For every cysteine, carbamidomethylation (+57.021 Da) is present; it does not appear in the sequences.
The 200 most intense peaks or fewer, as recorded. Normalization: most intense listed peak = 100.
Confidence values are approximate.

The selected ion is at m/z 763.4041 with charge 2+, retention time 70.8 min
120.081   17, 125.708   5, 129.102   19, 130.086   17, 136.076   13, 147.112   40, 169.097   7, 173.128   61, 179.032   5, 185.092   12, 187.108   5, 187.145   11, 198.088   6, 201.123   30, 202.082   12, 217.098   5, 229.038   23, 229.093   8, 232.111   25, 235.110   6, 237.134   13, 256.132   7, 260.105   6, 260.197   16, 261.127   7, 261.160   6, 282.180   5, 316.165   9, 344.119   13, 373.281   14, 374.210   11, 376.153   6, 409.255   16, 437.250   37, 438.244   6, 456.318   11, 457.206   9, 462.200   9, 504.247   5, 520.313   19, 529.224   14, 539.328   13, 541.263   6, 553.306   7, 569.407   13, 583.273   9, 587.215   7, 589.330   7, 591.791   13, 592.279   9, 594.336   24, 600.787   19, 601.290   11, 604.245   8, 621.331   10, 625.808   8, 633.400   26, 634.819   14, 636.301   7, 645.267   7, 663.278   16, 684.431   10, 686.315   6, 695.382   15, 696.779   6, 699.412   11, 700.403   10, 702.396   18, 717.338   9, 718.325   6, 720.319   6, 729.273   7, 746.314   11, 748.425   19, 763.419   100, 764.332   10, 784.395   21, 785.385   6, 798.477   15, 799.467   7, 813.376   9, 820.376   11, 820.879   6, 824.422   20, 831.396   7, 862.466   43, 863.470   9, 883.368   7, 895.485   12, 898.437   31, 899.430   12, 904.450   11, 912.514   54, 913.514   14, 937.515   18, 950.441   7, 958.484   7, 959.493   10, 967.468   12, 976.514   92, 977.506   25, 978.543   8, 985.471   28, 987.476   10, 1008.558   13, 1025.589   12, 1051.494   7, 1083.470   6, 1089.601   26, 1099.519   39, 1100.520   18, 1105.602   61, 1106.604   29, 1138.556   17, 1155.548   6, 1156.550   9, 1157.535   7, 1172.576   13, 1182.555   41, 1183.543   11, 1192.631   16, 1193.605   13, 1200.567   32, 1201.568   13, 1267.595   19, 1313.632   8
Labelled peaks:
594.336: y6
695.382: y7 +T
824.422: y8 +E
937.515: y9 +L
1008.558: y10 +A
1105.602: y11 +P
553.306: y11++
1192.631: y12 +S
235.110: b2 +FS
702.396: b7
217.098: b2-H2O
316.165: b3-H2O
120.081: F immonium
1106.604: y11 13C
Best match: FSVSPALETPGPPAR
Assignment confidence: good
Formula: C69H108N18O21 | Mass error: +0.0 ppm | Source protein: Serine/threonine-protein kinase LMTK3 (LMTK3, Q96Q04) | Protein positions: 1434-1448 | Residues whose order the peaks leave open: F1-S2, P10-R15

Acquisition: The sample was obtained from Homo sapiens. Sample conditions: material: frontal cortex; clinical group: Alzheimer's disease. Digestion was done with trypsin. How were the spectra acquired? On Orbitrap Eclipse, using HCD.